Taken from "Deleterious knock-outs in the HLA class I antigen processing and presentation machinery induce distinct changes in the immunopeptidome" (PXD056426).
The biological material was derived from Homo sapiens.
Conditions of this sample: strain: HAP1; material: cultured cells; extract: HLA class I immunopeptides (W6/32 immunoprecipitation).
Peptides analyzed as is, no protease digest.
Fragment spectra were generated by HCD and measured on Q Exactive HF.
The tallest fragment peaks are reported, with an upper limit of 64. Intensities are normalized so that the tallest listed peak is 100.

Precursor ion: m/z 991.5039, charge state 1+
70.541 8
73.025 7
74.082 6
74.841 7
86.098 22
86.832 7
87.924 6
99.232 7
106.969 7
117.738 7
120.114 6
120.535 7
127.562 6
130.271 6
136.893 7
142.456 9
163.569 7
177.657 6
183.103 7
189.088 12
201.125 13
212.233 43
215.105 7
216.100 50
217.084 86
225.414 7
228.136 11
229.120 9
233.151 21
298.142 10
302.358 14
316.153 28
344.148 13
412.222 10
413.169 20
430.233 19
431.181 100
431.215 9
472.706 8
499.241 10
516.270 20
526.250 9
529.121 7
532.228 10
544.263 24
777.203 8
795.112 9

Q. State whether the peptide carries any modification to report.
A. None.

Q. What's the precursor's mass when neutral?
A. From (m/z − 1.00728) × 1 we get 990.497 Da.

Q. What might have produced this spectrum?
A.
1. SEVDINTTL | 0.99

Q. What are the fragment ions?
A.
233.151	y2
217.084	b2
316.153	b3
431.181	b4
544.263	b5
430.233	y4-H2O
431.215	y4-NH3
413.169	b4-H2O
526.250	b5-H2O
189.088	a2
516.270	a5
201.125	EV-CO internal
215.105	VD internal
216.100	NT internal
228.136	IN internal
229.120	EV internal
344.148	EVD internal
86.098	imm L/I

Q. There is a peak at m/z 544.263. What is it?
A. Peak m/z 544.263 -> b5: the first 5 residues (SEVDI), charge 1+.

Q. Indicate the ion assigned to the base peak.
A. The ion b4 gives the peak at m/z 431.181; it corresponds to the first 4 residues (SEVD), charge 1+.

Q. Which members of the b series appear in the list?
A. b2, b3, b4 and b5.

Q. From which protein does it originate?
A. Exportin-4 (XPO4, Q9C0E2), residues 574 to 582.